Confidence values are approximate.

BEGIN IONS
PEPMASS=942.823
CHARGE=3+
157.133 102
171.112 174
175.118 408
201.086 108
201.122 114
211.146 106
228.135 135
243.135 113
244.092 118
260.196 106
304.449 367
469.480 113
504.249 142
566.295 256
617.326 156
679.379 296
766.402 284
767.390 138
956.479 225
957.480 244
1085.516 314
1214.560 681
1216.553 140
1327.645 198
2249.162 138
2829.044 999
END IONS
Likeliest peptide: LGLSYTPLAEVGLNALEEW[+3.9949]SIYIDR 0.40
Interpreted peaks: 171.112 b2, 175.118 y1, 201.086 int. AE, 201.122 int. LS, 228.135 int. LN, 243.135 int. LE, 566.295 y4, 617.326 b6-H2O, 679.379 y5, 766.402 y6, 956.479 y7, 957.480 y7 13C, 1085.516 y8, 1214.560 y9, 1327.645 y10

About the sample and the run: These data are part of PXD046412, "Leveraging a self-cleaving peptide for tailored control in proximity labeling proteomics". Species sampled: Homo sapiens. Proteins were cut into peptides with trypsin. Spectra were acquired on Q Exactive HF. Fragment peaks have been charge-reduced to 1+ wherever their charge could be determined.